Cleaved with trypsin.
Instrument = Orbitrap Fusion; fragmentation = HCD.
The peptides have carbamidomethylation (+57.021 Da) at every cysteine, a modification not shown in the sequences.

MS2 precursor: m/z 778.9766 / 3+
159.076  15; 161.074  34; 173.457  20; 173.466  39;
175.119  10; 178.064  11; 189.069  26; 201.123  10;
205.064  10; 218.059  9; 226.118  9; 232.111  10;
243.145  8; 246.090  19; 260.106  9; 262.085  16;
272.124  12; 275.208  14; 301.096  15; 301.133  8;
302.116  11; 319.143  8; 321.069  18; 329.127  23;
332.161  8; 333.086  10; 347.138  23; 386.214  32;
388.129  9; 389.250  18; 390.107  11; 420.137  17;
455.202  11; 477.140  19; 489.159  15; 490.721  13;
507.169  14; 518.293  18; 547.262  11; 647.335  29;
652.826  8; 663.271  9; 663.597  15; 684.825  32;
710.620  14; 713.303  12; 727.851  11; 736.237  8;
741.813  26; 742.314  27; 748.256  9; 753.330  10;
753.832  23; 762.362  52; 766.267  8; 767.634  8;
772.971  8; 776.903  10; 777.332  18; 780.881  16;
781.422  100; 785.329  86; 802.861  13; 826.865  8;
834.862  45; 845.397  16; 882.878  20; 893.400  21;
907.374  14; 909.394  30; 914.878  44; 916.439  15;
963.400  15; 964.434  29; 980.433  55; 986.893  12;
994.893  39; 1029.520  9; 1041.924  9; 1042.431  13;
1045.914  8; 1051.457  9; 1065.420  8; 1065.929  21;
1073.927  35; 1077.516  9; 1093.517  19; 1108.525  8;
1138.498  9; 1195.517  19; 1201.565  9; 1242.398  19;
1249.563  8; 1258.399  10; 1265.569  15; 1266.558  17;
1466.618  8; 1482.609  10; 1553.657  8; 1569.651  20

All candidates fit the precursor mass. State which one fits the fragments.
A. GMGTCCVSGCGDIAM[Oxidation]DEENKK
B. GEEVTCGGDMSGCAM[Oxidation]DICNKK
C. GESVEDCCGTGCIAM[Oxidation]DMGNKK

A, peptide GMGTCCVSGCGDIAM[Oxidation]DEENKK. Tally of matched b and y ions: 27 for A, 2 for B and 2 for C.

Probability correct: 0.99
Fragment annotation: [(785.329, "y14^2"), (980.433, "y8"), (762.362, "y6"), (834.862, "y15^2"), (914.878, "y16^2"), (994.893, "y17^2"), (1073.927, "y19^2"), (161.074, "a2"), (909.394, "y7"), (647.335, "y5"), (742.314, "y13^2+i"), (189.069, "b2"), (741.813, "y13^2"), (347.138, "b4"), (329.127, "b4-H2O"), (1065.929, "y19-NH3^2+i"), (1569.651, "y14"), (882.878, "y16-CH4SO^2"), (1093.517, "y9"), (1242.398, "b12"), (246.090, "b3"), (321.069, "int(CC)"), (518.293, "y4"), (389.250, "y3"), (420.137, "int(CCV)"), (262.085, "int(TC)"), (845.397, "y7-CH4SO"), (1265.569, "y11"), (916.439, "y8-CH4SO"), (963.400, "y8-NH3"), (489.159, "b5-H2O"), (159.076, "int(GT)"), (507.169, "b5"), (275.208, "y2"), (1042.431, "y19-CH4SO^2+i"), (490.721, "y8^2"), (802.861, "y15-CH4SO^2"), (713.303, "y12^2"), (390.107, "int(GCGD)"), (455.202, "y7^2"), (547.262, "y9^2"), (232.111, "int(CV-CO)"), (753.330, "y14-CH4SO^2"), (1482.609, "y13"), (333.086, "int(CGD)"), (748.256, "b7-H2O"), (1041.924, "y19-CH4SO^2"), (260.106, "int(CV)"), (218.059, "int(GC)"), (1029.520, "y9-CH4SO"), (1201.565, "y11-CH4SO"), (766.267, "b7"), (1065.420, "y19-NH3^2"), (243.145, "int(NK)"), (319.143, "a4"), (772.971, "prec-H2O^3"), (332.161, "int(IAM[Oxidation])")]